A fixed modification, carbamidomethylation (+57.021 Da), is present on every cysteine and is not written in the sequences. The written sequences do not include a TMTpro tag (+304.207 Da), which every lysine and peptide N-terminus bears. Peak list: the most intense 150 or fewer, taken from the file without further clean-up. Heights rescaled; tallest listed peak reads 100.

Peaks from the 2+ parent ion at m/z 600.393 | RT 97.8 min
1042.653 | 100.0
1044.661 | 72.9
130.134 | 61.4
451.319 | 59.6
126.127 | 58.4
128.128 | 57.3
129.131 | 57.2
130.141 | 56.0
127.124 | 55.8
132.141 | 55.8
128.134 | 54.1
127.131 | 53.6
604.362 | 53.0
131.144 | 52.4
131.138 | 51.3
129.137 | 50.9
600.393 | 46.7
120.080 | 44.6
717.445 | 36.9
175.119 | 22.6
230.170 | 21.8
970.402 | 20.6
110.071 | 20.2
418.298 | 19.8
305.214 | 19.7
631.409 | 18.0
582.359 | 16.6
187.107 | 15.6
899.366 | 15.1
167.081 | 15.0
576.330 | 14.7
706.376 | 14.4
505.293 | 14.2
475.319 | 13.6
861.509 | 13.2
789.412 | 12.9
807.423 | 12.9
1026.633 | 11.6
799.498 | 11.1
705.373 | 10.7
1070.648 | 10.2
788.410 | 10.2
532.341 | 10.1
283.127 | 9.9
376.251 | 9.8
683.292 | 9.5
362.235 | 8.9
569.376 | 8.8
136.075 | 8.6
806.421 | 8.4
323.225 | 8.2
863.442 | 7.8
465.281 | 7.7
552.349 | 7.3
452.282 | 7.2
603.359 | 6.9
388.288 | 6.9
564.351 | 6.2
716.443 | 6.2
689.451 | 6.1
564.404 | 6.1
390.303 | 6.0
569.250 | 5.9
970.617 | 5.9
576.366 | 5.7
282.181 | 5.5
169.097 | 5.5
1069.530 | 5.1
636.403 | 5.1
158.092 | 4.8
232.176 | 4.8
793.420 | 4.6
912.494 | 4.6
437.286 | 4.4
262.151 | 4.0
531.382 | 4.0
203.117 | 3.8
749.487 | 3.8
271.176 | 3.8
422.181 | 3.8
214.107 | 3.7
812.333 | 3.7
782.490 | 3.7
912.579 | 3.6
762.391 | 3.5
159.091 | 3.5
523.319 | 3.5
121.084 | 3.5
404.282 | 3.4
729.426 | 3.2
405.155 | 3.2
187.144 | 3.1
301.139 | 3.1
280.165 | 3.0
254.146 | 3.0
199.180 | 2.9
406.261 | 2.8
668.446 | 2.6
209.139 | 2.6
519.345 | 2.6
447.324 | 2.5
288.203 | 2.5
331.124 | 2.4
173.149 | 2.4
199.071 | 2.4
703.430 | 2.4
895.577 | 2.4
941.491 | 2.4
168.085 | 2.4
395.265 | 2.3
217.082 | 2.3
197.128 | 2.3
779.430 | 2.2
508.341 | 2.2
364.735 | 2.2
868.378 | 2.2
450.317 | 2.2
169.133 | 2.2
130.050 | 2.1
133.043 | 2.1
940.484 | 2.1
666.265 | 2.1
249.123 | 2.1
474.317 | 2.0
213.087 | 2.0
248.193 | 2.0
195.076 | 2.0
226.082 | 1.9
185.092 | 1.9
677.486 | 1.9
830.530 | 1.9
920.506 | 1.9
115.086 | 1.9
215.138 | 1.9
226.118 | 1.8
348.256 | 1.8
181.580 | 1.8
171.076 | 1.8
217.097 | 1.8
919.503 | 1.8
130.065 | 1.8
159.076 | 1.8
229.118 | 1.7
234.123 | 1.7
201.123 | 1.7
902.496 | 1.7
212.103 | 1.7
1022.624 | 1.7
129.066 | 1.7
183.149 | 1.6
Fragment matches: y1 +R at 175.119, y2 +L at 288.203, y5 +PAI at 569.376, y6 +V at 668.446, y7 +N at 782.490, b1 +L at 418.298, b2 +N at 532.341, b3 +V at 631.409, b5 +PA at 799.498, b6 +I at 912.579, y1-NH3 at 158.092, y2-NH3 at 271.176, y5-NH3 at 552.349, a1 at 390.303, p^2+ at 600.393, tag ion at 305.214, tag reporter at 126.127, tag reporter at 127.124, tag reporter at 127.131, tag reporter at 128.128, tag reporter at 128.134, tag reporter at 129.131, tag reporter at 129.137, tag reporter at 130.134, tag reporter at 130.141, tag reporter at 131.138, tag reporter at 131.144, tag reporter at 132.141
First choice: LNVPAILR
Certainty: fairly high, 90%
Modifications: only the fixed ones | Elemental formula: C49[13C]7H99N13[15N]2O13 | Theoretical neutral mass: 1198.7722 Da | Share of listed intensity explained: 46% | Cleavages seen: 6 of 7 | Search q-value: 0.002 | Protein: PHD finger protein 14 (Phf14, Q9D4H9) | Residues: 687-694 | Measured neutral mass: 1198.771 Da
Probably co-isolated: GLELIASENFCSR, 3+, precursor 600.65. Ions: y2 at 262.151, y3 at 422.181, b2 at 475.319, y4 at 569.250, b3 at 604.362, y5 at 683.292, b4 at 717.445, y6 at 812.333, b5 at 830.530, y7 at 899.366, y8 at 970.402

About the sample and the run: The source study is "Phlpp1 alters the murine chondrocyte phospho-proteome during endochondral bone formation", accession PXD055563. Species: Mus musculus. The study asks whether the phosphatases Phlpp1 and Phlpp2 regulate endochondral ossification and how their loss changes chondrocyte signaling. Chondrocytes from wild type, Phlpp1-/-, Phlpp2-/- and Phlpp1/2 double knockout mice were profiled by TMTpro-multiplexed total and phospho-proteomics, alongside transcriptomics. Sample conditions: material: chondrocytes; extract: total protein (unenriched); fraction: 05. Digestion: trypsin. Which instrument? Orbitrap Fusion Lumos.